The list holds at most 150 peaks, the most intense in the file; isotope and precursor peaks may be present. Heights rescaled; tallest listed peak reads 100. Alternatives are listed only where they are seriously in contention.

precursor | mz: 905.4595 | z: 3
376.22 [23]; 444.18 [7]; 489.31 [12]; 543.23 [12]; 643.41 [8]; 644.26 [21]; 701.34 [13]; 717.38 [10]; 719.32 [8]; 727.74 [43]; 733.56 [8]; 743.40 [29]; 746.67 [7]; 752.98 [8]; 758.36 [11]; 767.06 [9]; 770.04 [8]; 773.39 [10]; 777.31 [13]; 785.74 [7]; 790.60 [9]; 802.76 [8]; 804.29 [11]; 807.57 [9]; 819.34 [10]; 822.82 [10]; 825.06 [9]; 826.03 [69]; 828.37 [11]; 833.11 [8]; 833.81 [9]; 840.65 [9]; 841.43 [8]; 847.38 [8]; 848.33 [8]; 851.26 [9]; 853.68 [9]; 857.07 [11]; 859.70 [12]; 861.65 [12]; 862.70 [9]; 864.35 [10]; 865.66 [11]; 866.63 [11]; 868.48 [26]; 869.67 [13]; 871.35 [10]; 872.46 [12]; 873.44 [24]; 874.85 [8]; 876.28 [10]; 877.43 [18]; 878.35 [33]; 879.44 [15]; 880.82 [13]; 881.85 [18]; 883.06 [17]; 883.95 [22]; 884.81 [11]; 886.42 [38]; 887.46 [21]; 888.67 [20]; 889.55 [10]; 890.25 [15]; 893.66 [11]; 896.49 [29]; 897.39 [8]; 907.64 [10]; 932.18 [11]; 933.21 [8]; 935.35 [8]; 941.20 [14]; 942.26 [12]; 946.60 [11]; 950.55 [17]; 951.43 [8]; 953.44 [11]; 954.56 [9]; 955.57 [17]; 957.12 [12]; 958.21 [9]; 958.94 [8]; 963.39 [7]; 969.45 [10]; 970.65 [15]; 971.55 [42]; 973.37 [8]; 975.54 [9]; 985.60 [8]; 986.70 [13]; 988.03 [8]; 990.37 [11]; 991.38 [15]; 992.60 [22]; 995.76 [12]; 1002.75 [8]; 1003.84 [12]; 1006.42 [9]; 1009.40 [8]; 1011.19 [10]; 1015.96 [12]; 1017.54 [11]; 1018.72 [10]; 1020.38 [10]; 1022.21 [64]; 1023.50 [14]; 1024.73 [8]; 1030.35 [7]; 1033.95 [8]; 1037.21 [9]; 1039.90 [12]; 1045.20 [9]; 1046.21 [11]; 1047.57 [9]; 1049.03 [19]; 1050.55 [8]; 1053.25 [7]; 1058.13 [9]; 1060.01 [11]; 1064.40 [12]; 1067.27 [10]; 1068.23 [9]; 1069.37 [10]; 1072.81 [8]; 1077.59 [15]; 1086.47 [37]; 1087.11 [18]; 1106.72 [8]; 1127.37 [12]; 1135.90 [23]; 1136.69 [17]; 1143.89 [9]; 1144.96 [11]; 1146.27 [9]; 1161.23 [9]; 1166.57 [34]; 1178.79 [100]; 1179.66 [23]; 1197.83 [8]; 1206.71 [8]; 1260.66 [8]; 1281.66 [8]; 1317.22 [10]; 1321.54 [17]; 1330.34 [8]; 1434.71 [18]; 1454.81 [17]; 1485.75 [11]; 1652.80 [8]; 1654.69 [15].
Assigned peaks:
y1+ +K[TMT6plex]	376.22
y4+ +HMV	743.40
y12+	1454.81
y12++	727.74
y14++ +PV	826.03
y16++ +MC[Carbamidomethyl]	971.55
y17++ +T	1022.21
y18++ +E	1086.47
b4+	444.18
b5+ +V	543.23
b7+ +ET	773.39
b9+ +MC[Carbamidomethyl]	1064.40
b11+ +PV	1260.66
b19++	986.70
b8-H2O+	886.42
b8-H2O+ iso1	887.46
Proposed sequence: SQEVVETMC[Carbamidomethyl]PVPAAATSNVHMVK[TMT6plex] 0.99
Modifications: carbamidomethylation on C9 and a TMT 6/10/11-plex tag on K23 | Elemental formula: C112[13C]4H193N30[15N]O37S3 | Calculated mass: 2713.3440 Da | Error: +4.7 ppm | Explained intensity: 21% | Bond coverage: 8 of 22 | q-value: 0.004 | Protein: KN motif and ankyrin repeat domain-containing protein 2 (KANK2, Q63ZY3) | Order not fixed by the main ion series: S1-V4, M8-C9, P10-V11, P12-V19, H20-V22

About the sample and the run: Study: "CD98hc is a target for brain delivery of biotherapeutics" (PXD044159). Organism(s): Homo sapiens. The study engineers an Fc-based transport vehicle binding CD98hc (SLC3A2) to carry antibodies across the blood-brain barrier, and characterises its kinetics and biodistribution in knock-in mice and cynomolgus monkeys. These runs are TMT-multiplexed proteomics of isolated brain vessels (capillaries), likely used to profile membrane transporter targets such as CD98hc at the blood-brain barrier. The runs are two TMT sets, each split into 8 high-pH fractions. Proteins were digested with trypsin. Fragment spectra were generated by CID and measured on Orbitrap Fusion. The fragment scans are low resolution (about ±0.5 m/z).